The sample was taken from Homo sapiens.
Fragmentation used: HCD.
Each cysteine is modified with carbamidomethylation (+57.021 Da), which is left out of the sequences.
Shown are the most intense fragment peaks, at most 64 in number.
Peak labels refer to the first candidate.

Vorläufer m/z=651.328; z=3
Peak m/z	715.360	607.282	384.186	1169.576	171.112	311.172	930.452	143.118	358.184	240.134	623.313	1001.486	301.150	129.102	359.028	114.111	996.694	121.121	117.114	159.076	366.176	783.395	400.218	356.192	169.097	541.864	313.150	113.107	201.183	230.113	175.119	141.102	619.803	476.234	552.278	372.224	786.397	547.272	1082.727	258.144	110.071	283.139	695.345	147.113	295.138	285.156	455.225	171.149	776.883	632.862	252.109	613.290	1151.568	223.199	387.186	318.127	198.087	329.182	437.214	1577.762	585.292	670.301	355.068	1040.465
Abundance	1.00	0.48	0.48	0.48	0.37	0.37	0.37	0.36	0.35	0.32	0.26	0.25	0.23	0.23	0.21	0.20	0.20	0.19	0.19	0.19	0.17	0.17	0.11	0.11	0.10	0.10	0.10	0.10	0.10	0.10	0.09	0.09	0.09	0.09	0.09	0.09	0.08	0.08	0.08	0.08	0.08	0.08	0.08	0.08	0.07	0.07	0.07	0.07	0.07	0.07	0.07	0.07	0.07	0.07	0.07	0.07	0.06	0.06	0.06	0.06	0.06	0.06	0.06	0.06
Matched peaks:
129.102,y1-H2O
141.102,int(AP-CO)
143.118,a2
147.113,y1
159.076,int(SA)
169.097,int(AP)
171.112,b2
230.113,int(SAA)
240.134,b3-H2O
258.144,b3
311.172,b4-H2O
313.150,int(APGS)
329.182,b4
358.184,y7^2
372.224,a5
384.186,int(PGSAA)
387.186,y3-H2O
400.218,b5
437.214,y9^2
455.225,int(PAAGSA)
476.234,y4
547.272,y5
585.292,y13^2
623.313,b8-H2O
715.360,y7
776.883,y18^2
783.395,b10
786.397,y8
930.452,y10
1001.486,y11
1151.568,y13-H2O
1169.576,y13
ID: AVSAAPGSAAPAAGSAPAAAEEK
How sure: near certain, 99%
Elemental formula: C82H134N24O31; Bonds covered: 13 of 22; Source protein: Large ribosomal subunit protein P2 (RPLP2, P05387); Location: 72-94